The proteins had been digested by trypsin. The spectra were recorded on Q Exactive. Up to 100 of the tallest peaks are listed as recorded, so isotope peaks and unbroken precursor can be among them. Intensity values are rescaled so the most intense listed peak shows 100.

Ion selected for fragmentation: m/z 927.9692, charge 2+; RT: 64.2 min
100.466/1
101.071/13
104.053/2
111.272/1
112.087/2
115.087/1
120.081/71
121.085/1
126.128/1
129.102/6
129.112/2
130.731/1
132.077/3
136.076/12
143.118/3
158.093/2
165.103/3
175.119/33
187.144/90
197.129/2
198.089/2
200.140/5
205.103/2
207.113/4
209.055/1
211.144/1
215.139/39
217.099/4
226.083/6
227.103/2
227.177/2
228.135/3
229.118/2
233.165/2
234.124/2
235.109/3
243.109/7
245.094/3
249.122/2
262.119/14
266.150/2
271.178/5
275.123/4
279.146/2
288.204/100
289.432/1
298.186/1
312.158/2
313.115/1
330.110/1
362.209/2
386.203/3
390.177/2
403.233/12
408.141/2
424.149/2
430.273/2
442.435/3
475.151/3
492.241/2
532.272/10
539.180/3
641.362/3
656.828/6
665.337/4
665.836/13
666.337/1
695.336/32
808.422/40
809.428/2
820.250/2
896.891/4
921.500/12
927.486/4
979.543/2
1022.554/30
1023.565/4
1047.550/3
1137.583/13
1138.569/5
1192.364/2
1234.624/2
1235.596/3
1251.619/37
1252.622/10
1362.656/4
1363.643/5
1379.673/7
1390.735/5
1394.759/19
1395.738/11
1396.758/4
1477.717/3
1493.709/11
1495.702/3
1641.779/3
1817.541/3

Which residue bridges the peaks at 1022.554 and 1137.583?
They sit 115.029 apart, and that matches aspartate (D) (residue mass 115.027).

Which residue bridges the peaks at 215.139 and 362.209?
The spacing of 147.070 matches phenylalanine (F), whose residue mass is 147.068.

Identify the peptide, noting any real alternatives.
* TLFNQNDTILYEDLR [very high, 99%]

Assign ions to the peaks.
imm Q (101.07), imm R-17 (112.09), imm F (120.08), imm F M+1 (121.09), imm Y (136.08), y1-17 (158.09), y1 (175.12), a2 (187.14), b2-18 (197.13), b2 (215.14), int. IL (227.18), int. DL (229.12), int. FN-28 (234.12), int. NQ (243.11), int. FN (262.12), y2-17 (271.18), y2 (288.20), b3 (362.21), y3-17 (386.20), int. FNQ (390.18), y3 (403.23), int. YED (408.14), y4 (532.27), y5 (695.34), y6 (808.42), y6 M+1 (809.43), y7 (921.50), y8 (1022.55), y8 M+1 (1023.57), y9 (1137.58), y10 (1251.62), y10 M+1 (1252.62), y11-17 (1362.66), y11 (1379.67), y12 (1493.71)